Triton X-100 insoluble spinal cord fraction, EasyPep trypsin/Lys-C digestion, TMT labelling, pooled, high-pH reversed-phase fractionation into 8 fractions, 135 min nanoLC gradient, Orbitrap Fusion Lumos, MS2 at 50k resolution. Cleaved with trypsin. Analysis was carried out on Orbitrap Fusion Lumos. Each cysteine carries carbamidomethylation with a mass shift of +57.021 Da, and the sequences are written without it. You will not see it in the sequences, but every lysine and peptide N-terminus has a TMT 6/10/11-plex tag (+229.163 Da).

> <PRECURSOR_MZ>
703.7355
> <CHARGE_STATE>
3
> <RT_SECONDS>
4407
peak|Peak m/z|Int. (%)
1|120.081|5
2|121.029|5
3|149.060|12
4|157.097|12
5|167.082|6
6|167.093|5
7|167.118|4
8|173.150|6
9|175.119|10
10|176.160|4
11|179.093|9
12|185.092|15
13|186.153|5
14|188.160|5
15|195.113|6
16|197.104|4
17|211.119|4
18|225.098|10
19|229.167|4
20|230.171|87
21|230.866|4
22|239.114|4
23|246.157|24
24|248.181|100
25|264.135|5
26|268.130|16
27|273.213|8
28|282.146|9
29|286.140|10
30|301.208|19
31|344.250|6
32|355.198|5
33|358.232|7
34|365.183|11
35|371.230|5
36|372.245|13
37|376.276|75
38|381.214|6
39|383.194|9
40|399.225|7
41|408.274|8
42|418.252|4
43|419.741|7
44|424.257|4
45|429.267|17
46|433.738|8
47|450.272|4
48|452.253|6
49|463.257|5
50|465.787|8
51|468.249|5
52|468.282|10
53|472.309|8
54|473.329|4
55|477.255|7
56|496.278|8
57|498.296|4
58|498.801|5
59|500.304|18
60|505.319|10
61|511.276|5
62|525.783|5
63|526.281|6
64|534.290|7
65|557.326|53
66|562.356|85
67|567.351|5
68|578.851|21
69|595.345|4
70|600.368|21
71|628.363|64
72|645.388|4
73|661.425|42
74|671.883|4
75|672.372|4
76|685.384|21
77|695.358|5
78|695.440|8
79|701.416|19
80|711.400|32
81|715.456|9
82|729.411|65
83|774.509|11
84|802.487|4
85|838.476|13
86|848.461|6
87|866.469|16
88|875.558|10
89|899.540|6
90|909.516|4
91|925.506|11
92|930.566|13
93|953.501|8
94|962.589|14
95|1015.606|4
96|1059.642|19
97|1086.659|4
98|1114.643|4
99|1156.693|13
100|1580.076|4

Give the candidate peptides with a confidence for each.
AAGAGATHSPPSTLVWK (0.99)

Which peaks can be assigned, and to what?
157.097 (SP-CO internal), 167.082 (SP-H2O internal), 167.118 (PP-CO internal), 185.092 (SP internal), 195.113 (PP internal), 197.104 (HS-CO internal), 211.119 (TH-CO internal), 225.098 (HS internal), 230.171 (cleaved tag), 239.114 (TH internal), 264.135 (SPP-H2O internal), 268.130 (PST-H2O internal), 273.213 (a1), 282.146 (SPP internal), 286.140 (PST internal), 301.208 (b1), 344.250 (a2), 372.245 (b2), 376.276 (y1), 383.194 (PPST internal), 399.225 (PSTL internal), 429.267 (b3), 433.738 (b8^2), 468.249 (b9-H2O^2), 472.309 (a4), 477.255 (b9^2), 496.278 (PPSTL internal), 498.296 (PSTLV internal), 500.304 (b4), 525.783 (b10^2), 526.281 (b10^2 M+1), 557.326 (b5), 562.356 (y2), 578.851 (y8^2), 595.345 (PPSTLV internal), 600.368 (a6), 628.363 (b6), 661.425 (y3), 701.416 (a7), 711.400 (b7-H2O), 729.411 (b7), 774.509 (y4), 838.476 (a8), 848.461 (b8-H2O), 866.469 (b8), 875.558 (y5), 925.506 (a9), 953.501 (b9), 962.589 (y6), 1059.642 (y7), 1156.693 (y8)

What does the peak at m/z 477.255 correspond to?
The ion b9^2 accounts for m/z 477.255: the first 9 residues (AAGAGATHS), charge 2+.

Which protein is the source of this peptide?
Lamin-B2 (Lmnb2, P21619), residues 509 to 525.

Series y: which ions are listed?
y1, y2, y3, y4, y5, y6, y7 and y8.